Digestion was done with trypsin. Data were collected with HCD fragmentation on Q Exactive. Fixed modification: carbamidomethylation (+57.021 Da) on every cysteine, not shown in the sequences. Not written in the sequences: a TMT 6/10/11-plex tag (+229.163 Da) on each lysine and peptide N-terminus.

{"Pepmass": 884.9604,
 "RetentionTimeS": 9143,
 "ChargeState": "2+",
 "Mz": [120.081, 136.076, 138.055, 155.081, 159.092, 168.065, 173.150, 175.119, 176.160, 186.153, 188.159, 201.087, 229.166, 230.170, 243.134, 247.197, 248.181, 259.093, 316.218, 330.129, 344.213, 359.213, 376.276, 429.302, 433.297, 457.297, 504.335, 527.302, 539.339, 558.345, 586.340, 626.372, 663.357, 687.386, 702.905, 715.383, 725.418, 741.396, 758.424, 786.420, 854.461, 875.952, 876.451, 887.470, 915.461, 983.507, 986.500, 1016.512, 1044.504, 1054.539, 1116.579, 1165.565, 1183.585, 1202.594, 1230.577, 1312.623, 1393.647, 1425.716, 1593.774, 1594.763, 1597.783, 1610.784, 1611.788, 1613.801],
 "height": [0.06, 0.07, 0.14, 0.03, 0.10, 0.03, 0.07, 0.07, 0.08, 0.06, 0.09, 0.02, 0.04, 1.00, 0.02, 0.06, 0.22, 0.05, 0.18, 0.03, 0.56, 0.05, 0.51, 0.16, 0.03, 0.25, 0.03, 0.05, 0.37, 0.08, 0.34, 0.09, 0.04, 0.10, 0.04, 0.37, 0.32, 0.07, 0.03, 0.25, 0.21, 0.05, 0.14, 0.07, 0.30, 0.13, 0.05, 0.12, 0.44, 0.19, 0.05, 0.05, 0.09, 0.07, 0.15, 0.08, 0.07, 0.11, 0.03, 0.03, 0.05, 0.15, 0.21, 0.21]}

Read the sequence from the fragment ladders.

In neutral form, the 2+ precursor at m/z 884.9604 has a mass of 1767.906 Da.

Here is the y series, read from the C-terminus and starting from water plus a proton (19.018):
y1 376.276: +357.258 = K(+229.16)
y2 539.339: +163.063 = Y
y3 725.418: +186.079 = W
y4 854.461: +129.043 = E
y5 983.507: +129.046 = E
y6 1054.539: +71.032 = A
y7 1183.585: +129.046 = E
y8 1312.623: +129.038 = maybe E
y9 1425.716: +113.093 = L/I
Last y ion to whole peptide (MH+): 343.20 = N with the terminal +229.16

Series: b; read from: N-terminus; start: a proton (1.007):
b1 344.213: +343.206 = N with the terminal +229.16
b2 457.297: +113.084 = L/I
b3 586.340: +129.043 = maybe E
b4 715.383: +129.043 = E
b5 786.420: +71.037 = A
b6 915.461: +129.041 = E
b7 1044.504: +129.043 = E
b8 1230.577: +186.073 = W
b9 1393.647: +163.070 = Y
Step from the final b ion to the whole peptide (MH+ - H2O): 357.26 = K(+229.16)

These steps get as far as NL[129.043 Da]EAEEWYK, leaving the gaps open. I and L are not distinguished.

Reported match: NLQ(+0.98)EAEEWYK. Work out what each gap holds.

Gap 129.043 -> Q(+0.98) (129.043)
Calculated mass 1767.909 Da; observed 1767.906 Da.

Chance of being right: 0.99
Peak assignments:
376.276: y1
539.339: y2
725.418: y3
854.461: y4
983.507: y5
1054.539: y6
1183.585: y7
1312.623: y8
1425.716: y9
344.213: b1
457.297: b2
586.340: b3
715.383: b4
786.420: b5
915.461: b6
1044.504: b7
1230.577: b8
1393.647: b9
1165.565: y7-H2O
316.218: a1
429.302: a2
558.345: a3
687.386: a4
758.424: a5
887.470: a6
1016.512: a7
1202.594: a8
875.952: precursor-H2O++
876.451: precursor-NH3++
201.087: EA internal
243.134: LQ(+0.98) internal
259.093: Q(+0.98)E internal
330.129: Q(+0.98)EA internal
136.076: immonium Y
159.092: immonium W
230.170: intact tag